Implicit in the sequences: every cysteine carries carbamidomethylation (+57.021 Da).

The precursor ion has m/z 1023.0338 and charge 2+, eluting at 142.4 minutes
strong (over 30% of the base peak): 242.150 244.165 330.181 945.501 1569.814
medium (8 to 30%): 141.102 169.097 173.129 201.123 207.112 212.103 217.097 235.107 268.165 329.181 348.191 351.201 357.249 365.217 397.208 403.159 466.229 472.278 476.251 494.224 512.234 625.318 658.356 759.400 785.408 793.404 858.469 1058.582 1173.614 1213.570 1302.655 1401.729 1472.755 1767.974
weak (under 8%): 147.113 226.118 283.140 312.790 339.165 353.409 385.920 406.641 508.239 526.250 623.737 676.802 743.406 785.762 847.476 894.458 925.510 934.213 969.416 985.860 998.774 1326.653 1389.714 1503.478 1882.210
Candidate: FSLQPAVEDISVTWDLPK [very strong]
Modified residues: none
Error: +0.7 ppm
Intensity explained: 74%
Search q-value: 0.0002
From protein: von Willebrand factor A domain-containing protein 5A-like (LOC115566878, A0A671W736)
Location: 458-475
Neutral mass: 2044.053 Da
Residues the ladder does not order: F1-S2
Assigned peaks: 147.113 -> y1 | 244.165 -> y2 | 357.249 -> y3 | 472.278 -> y4 | 658.356 -> y5 | 759.400 -> y6 | 858.469 -> y7 | 945.501 -> y8 | 1058.582 -> y9 | 1173.614 -> y10 | 1302.655 -> y11 | 1401.729 -> y12 | 1472.755 -> y13 | 1569.814 -> y14 | 785.408 -> y14++ | 235.107 -> b2 | 348.191 -> b3 | 476.251 -> b4 | 743.406 -> b7 | 217.097 -> b2-H2O | 330.181 -> b3-H2O | 207.112 -> a2 | 141.102 -> internal PA-CO | 169.097 -> internal PA | 173.129 -> internal SL-CO | 201.123 -> internal SL | 226.118 -> internal QP | 242.150 -> internal LQ | 268.165 -> internal PAV | 329.181 -> internal SLQ | 397.208 -> internal PAVE | 403.159 -> internal TWD | 512.234 -> internal PAVED | 625.318 -> internal PAVEDI

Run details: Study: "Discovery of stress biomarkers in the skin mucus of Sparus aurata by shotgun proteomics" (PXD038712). The sample was sourced from Sparus aurata. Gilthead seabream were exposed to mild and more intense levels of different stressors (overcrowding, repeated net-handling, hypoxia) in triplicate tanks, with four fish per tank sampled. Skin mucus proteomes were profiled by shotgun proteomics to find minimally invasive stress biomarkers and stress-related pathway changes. Digested with trypsin. Tandem mass spectra were obtained on Q Exactive.